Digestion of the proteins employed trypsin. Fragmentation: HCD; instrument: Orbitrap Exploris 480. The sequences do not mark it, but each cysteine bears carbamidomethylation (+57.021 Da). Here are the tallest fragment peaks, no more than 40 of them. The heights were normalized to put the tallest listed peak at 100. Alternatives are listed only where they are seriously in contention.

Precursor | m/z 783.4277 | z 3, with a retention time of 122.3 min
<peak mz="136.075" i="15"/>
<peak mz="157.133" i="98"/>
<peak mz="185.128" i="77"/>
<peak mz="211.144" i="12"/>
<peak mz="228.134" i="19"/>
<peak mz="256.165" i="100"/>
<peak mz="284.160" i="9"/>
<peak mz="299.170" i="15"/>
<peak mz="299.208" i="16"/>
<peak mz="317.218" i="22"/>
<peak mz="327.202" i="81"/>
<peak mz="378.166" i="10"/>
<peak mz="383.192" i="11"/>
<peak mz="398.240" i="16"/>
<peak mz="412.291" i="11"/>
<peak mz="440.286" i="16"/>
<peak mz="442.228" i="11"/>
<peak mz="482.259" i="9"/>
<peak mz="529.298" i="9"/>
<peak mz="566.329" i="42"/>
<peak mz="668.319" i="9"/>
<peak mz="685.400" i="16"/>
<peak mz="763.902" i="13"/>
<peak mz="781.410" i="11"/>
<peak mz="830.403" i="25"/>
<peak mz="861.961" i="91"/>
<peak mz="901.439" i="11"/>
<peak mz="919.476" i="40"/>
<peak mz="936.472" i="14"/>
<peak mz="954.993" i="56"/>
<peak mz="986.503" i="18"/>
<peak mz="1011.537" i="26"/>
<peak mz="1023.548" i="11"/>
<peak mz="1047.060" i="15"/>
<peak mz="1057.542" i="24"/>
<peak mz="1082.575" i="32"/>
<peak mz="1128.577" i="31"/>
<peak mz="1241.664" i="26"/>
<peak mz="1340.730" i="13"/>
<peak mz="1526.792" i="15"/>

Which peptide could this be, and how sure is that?
AIAALADPVGEVIAAWDRPN(+0.98)GLK
Reliability: high
Not ruled out: -

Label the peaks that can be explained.
mz,ion
256.165,b3
157.133,a2
861.961,y16 2+
327.202,b4
185.128,b2
954.993,y18 2+
919.476,y17 2+
1082.575,y21 2+
1128.577,y10
1241.664,y11
1011.537,y19 2+
1057.542,y9
317.218,y3
986.503,y8
440.286,b5
685.400,y6
299.208,y3-H2O
1047.060,y20 2+
1526.792,y14
1340.730,y12
763.902,y14 2+
383.192,int ADPV
412.291,a5
529.298,y5
482.259,int PVGEV

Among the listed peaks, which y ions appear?
y3, y5, y6, y8, y9, y10, y11, y12, y14, y16, y17, y18, y19, y20 and y21.

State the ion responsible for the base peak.
Peak at m/z 256.165, assigned b3: the first 3 residues (AIA), charge 1+.

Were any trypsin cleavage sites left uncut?
It has none.